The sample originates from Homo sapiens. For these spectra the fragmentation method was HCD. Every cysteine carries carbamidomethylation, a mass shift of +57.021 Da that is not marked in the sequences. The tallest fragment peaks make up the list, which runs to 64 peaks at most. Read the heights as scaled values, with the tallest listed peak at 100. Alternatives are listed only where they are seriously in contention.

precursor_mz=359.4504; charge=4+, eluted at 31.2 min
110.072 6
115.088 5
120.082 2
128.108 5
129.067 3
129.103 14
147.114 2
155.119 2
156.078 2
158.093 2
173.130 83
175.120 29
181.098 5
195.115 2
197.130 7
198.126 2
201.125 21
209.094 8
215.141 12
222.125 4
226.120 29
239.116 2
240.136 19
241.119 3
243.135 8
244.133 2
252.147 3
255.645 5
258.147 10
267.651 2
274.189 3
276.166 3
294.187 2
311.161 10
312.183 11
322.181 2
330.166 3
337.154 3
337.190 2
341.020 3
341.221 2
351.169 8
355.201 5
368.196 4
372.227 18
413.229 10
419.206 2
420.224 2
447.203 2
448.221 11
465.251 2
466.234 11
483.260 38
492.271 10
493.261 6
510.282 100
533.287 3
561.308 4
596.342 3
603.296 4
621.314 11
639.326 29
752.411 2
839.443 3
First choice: KEPQISIEPTHR 99%
Modified residues: none; Elemental formula: C62H103N19O20; Calculated monoisotopic mass: 1433.7627 Da; Error: +6.8 ppm; Cleavages seen: 10 of 11; Source protein: Protocadherin-20 (PCDH20, Q8N6Y1); Precursor neutral mass: 1433.772 Da
Ions assigned: 110.072 -> imm. H | 158.093 -> y_1-NH3+ | 173.130 -> int. IS-CO | 175.120 -> y_1+ | 198.126 -> int. PQ-CO | 201.125 -> int. IS | 215.141 -> int. IE-CO | 226.120 -> int. PQ | 239.116 -> int. TH | 240.136 -> b_2-H2O+ | 241.119 -> b_2-NH3+ | 243.135 -> int. IE | 255.645 -> y_4++ | 258.147 -> b_2+ | 311.161 -> y_5-H2O++ | 312.183 -> y_2+ | 330.166 -> int. SIE | 337.190 -> b_3-H2O+ | 355.201 -> b_3+ | 368.196 -> y_6-NH3++ | 413.229 -> y_3+ | 420.224 -> y_7++ | 465.251 -> b_4-H2O+ | 466.234 -> b_4-NH3+ | 483.260 -> b_4+ | 492.271 -> y_4-H2O+ | 510.282 -> y_4+ | 596.342 -> b_5+ | 621.314 -> y_5-H2O+ | 639.326 -> y_5+ | 752.411 -> y_6+ | 839.443 -> y_7+